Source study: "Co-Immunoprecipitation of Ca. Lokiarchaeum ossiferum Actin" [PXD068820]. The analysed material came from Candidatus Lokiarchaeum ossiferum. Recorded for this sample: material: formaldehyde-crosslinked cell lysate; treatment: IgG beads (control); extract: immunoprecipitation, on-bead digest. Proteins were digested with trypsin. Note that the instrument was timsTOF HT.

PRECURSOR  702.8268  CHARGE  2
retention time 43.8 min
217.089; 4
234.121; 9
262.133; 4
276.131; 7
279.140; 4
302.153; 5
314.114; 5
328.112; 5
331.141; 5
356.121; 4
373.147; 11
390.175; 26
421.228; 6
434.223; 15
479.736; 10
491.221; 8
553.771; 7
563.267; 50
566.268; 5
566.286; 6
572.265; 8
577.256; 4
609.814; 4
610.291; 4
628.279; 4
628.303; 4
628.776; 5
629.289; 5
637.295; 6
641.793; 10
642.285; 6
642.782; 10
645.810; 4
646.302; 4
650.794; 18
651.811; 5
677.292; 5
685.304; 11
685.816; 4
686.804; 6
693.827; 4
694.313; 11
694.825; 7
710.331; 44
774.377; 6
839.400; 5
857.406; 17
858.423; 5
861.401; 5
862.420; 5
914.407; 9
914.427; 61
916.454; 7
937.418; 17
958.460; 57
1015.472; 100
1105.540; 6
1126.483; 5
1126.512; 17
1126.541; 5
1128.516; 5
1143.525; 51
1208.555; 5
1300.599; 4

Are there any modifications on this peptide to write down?
No reportable modification.

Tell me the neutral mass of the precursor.
The expression (m/z − 1.00728) × 2 evaluates to 1403.639 Da.

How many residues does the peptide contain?
12 residues.

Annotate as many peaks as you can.
y(4)	434.223
y(5) +E	563.267
y(6) +F	710.331
y(7) +F	857.406
y(8) +G	914.427
y(9) +T	1015.472
y(10)++ +Q	572.265
y(11)++ +F	645.810
b(3) +NFQ	390.175
b(4) +T	491.221
b(10)	1143.525
y(7)-H2O	839.400
y(10)-NH3	1126.512
y(11)-NH3++	637.295
b(3)-NH3	373.147
b(6)-H2O	677.292
b(10)-NH3	1126.483
a(2)	234.121
precursor-H2O++	693.827
precursor-NH3++	694.313
int. FQ	276.131

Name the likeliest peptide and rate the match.
NFQTGFFETADK
Certainty: 0.99
Not ruled out: none close

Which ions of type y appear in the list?
y4, y5, y6, y7, y8, y9, y10 and y11.

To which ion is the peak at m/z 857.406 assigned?
m/z 857.406 corresponds to y(7), i.e. the last 7 residues (FFETADK), charge 1+.

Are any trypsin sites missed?
No.

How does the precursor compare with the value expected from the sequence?
The m/z should be 702.8251 in theory, so the error is +2.3 ppm.